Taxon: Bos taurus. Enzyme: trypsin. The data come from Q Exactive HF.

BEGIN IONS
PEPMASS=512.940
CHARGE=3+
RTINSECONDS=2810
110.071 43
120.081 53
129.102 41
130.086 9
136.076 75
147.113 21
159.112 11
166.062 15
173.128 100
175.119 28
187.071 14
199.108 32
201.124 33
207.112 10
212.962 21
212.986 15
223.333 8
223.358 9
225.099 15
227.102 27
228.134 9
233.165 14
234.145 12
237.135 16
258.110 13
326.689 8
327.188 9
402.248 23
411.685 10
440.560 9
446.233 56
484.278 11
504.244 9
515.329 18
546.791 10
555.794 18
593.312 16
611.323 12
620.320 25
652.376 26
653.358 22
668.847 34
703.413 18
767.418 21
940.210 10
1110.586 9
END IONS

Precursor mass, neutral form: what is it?
1535.798 Da = 3 × (m/z − 1.00728).

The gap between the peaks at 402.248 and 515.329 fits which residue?
Between the peaks lies a gap of 113.081, matching leucine or isoleucine (L/I), for which the residue mass is 113.084.

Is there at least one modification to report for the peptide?
Yes, methylation on E5.

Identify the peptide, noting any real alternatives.
1. SLPEE(me)TVDHIVQR, probability 0.85

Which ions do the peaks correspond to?
m/z 110.071: imm H
m/z 173.128: a2
m/z 175.119: y1
m/z 199.108: int. PE-CO
m/z 201.124: b2
m/z 227.102: int. PE
m/z 228.134: int. VQ
m/z 402.248: y3
m/z 446.233: y11+++
m/z 484.278: y8++
m/z 515.329: y4
m/z 546.791: y9-H2O++
m/z 555.794: y9++
m/z 611.323: y10-H2O++
m/z 620.320: y10++
m/z 652.376: y5
m/z 668.847: y11++
m/z 767.418: y6
m/z 1110.586: y9